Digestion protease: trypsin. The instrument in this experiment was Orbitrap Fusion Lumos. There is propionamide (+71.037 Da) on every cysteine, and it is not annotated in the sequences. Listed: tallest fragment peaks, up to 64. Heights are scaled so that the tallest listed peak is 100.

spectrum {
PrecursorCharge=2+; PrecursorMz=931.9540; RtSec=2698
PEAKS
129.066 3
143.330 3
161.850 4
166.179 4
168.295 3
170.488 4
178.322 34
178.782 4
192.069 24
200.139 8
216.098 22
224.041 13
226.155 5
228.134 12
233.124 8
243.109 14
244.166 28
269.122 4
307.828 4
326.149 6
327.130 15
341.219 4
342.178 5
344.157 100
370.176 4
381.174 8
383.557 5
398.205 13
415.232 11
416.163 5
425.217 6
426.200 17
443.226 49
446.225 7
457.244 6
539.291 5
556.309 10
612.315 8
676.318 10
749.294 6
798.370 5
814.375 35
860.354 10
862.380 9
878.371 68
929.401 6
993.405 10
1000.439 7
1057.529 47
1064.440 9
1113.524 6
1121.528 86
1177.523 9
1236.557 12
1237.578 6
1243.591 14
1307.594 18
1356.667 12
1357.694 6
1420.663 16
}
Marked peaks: 244.166 -> y2, 446.225 -> y4, 1121.528 -> y11, 1236.557 -> y12, 1307.594 -> y13, 216.098 -> b2, 344.157 -> b3, 443.226 -> b4, 556.309 -> b5, 226.155 -> y2-H2O, 1057.529 -> y11-CH4SO, 1243.591 -> y13-CH4SO, 326.149 -> b3-H2O, 327.130 -> b3-NH3, 425.217 -> b4-H2O, 426.200 -> b4-NH3, 415.232 -> a4, 200.139 -> internal QV-CO, 228.134 -> internal QV, 243.109 -> internal NQ, 269.122 -> internal PGGG, 341.219 -> internal QVI, 342.178 -> internal NQV, 416.163 -> internal PGGGM(ox)
Interpretation: TNQVIADPGGGM(ox)FISDPK (very likely)
Modifications: oxidation on M12
Chemical formula: C80H127N21O28S
Calculated monoisotopic mass: 1861.8880 Da
Precursor error: +2.9 ppm
Intensity explained: 57%
Backbone bonds with an ion: 8 of 17